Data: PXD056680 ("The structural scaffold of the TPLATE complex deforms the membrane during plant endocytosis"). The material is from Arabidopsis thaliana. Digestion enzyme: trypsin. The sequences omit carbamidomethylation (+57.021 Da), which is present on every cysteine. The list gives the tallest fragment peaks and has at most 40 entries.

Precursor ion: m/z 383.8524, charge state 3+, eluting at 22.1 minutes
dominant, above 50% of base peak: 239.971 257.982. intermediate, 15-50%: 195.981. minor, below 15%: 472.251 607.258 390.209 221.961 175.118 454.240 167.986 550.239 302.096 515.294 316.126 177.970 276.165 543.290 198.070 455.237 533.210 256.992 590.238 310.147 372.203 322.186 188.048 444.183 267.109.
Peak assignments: 175.12: y1 +R | 276.17: y2 +T | 390.21: y3 +N | 550.24: y4 +C | 607.26: y5 +G | 472.25: b4 | 543.29: b5 +A | 533.21: y4-NH3 | 267.11: y4-NH3 2+ | 590.24: y5-NH3 | 454.24: b4-H2O | 515.29: a5
Rank 1: RLDSAGCNTR
Probability: 90%
Modifications: only the fixed ones
Calculated mass: 1148.5357 Da
Precursor error: -0.2 ppm
Share of listed intensity explained: 15%